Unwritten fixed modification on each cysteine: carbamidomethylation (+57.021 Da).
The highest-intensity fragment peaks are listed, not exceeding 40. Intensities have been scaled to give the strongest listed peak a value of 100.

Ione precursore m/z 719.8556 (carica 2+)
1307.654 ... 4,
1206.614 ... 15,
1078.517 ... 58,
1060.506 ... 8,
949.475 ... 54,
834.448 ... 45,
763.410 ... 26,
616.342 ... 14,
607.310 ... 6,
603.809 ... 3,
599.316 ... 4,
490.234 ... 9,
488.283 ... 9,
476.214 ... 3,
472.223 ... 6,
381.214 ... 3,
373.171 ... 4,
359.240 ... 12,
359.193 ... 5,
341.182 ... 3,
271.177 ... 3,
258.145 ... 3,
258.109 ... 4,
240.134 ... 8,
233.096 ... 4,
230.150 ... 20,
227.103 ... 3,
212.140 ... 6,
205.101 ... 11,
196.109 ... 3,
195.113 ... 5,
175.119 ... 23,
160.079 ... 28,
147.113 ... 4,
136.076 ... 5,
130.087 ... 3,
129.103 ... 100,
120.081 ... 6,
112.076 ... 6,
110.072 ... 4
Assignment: MTKEDAFQEAIR
Match confidence: 99%
Modified residues: none | Explained intensity: 69% | Bond coverage: 10 of 11 | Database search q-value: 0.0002 | Protein's organism: Mus musculus | Precursor neutral mass: 1437.697 Da | Order not fixed by the main ion series: A10-I11
Annotation:
  1078.52 y9
  949.48 y8
  834.45 y7
  763.41 y6
  175.12 y1
  230.15 internal TK
  1206.61 y10
  616.34 y5
  359.24 y3
  205.10 a2
  488.28 y4
  490.23 b4
  1060.51 y9-18
  240.13 internal KE-18
  120.08 imm(F)
  472.22 b4-18
  212.14 internal TK-18
  359.19 internal TKE
  599.32 y5-17
  233.10 b2
  1307.65 y11
  258.11 internal QE
  373.17 internal KED
  271.18 y2-17
  603.81 y10^2
  258.15 internal KE
  476.21 b8^2
  341.18 internal TKE-18

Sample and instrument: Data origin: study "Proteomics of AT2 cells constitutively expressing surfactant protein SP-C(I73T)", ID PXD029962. The origin of the sample is Mus musculus. The sample: strain: C57BL/6J; material: isolated lung alveolar type 2 cells; genotype: wild type (WT/CreERT). Protein cleavage by trypsin. MS/MS on Q Exactive HF, fragmentation by HCD.